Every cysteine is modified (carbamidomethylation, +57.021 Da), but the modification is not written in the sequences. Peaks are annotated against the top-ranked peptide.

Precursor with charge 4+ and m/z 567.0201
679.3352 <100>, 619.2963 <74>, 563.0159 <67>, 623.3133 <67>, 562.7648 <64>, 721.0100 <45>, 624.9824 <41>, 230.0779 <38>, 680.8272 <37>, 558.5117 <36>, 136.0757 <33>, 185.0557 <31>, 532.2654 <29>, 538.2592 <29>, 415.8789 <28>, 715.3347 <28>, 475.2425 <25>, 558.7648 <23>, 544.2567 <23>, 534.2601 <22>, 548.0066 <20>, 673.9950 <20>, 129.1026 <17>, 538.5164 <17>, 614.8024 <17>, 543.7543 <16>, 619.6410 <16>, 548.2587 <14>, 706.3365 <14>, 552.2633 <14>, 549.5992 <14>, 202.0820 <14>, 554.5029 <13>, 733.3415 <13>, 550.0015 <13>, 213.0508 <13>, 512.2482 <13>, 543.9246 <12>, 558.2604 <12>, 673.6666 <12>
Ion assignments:
- 136.0757: immonium Y
- 202.0820: a2
- 213.0508: b2-NH3
- 230.0779: b2
- 415.8789: y10³⁺
- 475.2425: y3
- 532.2654: y4
- 548.2587: int(NYNR)
- 549.5992: b13³⁺
- 562.7648: p-NH3⁴⁺
- 563.0159: p-NH3⁴⁺+i
- 614.8024: y10-NH3²⁺
- 619.2963: y5
- 623.3133: y10²⁺
- 624.9824: y15³⁺
- 679.3352: y16³⁺
- 680.8272: y11²⁺
- 715.3347: y6-H2O
- 733.3415: y6
First choice: DNYNRNKDNRNKNSGNWR, 90%
Modifications: none
Calculated monoisotopic mass: 2264.0543 Da
Precursor mass error: -1.3 ppm
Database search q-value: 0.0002
Protein match: RNA-binding protein 7 (LOC113497765, A0A7E5VY63)
Residues: 176-193
Organism: Trichoplusia ni
Neutral mass: 2264.051 Da
Residues whose order the peaks leave open: D1-N2, N4-K7, N9-K12, N16-R18

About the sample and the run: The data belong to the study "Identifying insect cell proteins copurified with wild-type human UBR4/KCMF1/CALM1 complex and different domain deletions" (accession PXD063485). The material is from Trichoplusia ni. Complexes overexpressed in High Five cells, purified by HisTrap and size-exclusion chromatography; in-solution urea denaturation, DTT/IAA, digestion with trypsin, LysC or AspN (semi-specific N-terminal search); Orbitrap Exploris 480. Experimental condition: strain: High Five cells; material: purified recombinant human UBR4/KCMF1/CALM1 complex with copurified insect proteins; extract: HisTrap affinity and size-exclusion purification. Digestion of the proteins employed Asp-N. The mass spectrometer used was Orbitrap Exploris 480, with HCD as the fragmentation method.